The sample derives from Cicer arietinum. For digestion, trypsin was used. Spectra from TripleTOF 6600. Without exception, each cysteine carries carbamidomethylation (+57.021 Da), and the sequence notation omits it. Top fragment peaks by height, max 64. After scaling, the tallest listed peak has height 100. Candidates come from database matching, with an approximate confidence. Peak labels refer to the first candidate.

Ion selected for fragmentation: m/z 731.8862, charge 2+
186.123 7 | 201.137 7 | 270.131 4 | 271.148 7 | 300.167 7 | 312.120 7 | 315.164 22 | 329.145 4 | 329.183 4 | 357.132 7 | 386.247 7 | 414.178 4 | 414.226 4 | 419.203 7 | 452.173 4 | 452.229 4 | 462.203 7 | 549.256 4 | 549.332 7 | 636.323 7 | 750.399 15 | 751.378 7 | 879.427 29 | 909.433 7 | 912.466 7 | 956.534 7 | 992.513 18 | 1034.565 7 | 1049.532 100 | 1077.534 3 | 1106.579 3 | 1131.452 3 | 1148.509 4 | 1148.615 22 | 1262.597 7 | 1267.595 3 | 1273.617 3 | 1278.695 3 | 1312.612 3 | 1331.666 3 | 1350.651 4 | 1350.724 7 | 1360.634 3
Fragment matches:
  879.427 y7
  992.513 y8 +L
  1049.532 y9 +G
  1148.615 y10 +V
  315.164 b3 +ISN
  419.203 y3-NH3
  1331.666 y12-H2O
Sequence: ISNVGLENSLNFR
Confidence: good, 90%
Formula: C63H103N19O21 | Monoisotopic mass: 1461.7576 Da | Intensity explained: 50% | Backbone bonds with an ion: 4 of 12 | From protein: L-ascorbate oxidase homolog (LOC101510707, A0A1S2Y6I1) | Protein positions: 218-230 | Protein's organism: Cicer arietinum | Order not fixed by the main ion series: I1-N3, E7-R13